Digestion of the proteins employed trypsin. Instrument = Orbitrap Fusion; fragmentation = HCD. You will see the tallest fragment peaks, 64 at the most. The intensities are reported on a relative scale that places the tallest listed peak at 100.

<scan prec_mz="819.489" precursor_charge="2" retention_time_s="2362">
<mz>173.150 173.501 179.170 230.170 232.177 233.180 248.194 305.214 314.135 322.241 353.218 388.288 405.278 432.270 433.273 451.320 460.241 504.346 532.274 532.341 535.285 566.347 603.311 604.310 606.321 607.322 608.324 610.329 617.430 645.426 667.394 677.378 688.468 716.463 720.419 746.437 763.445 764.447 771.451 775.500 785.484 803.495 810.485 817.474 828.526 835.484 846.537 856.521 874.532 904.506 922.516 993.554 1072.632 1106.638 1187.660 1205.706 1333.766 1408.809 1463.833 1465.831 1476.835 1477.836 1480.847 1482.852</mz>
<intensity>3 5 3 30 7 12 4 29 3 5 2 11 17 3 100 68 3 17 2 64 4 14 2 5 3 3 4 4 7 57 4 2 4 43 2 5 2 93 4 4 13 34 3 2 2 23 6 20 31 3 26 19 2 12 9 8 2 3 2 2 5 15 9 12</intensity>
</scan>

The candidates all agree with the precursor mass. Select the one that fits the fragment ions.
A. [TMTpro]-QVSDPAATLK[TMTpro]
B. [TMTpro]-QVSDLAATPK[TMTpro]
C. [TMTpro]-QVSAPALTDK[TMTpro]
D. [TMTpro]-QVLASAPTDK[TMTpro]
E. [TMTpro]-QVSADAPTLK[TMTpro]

Choice D ([TMTpro]-QVLASAPTDK[TMTpro]). How many b and y ions match? 6 for A, 6 for B, 9 for C, 17 for D and 6 for E.

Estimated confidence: confident
Annotation: y1 +K[TMTpro] = 451.320 | y2 +D = 566.347 | y3 +T = 667.394 | y4 +P = 764.447 | y5 +A = 835.484 | y6 +S = 922.516 | y7 +A = 993.554 | y8 +L = 1106.638 | y9 +V = 1205.706 | b1 +[TMTpro]-Q = 433.273 | b2 +V = 532.341 | b3 +L = 645.426 | b4 +A = 716.463 | b5 +S = 803.495 | b6 +A = 874.532 | b8 +PT = 1072.632 | b9 +D = 1187.660 | y4-H2O = 746.437 | y5-H2O = 817.474 | y6-H2O = 904.506 | b5-H2O = 785.484 | b6-H2O = 856.521 | a1 = 405.278 | a2 = 504.346 | a3 = 617.430 | a4 = 688.468 | a5 = 775.500 | a6 = 846.537 | p-H2O²⁺ = 810.485 | internal PTD = 314.135 | cleaved tag = 305.214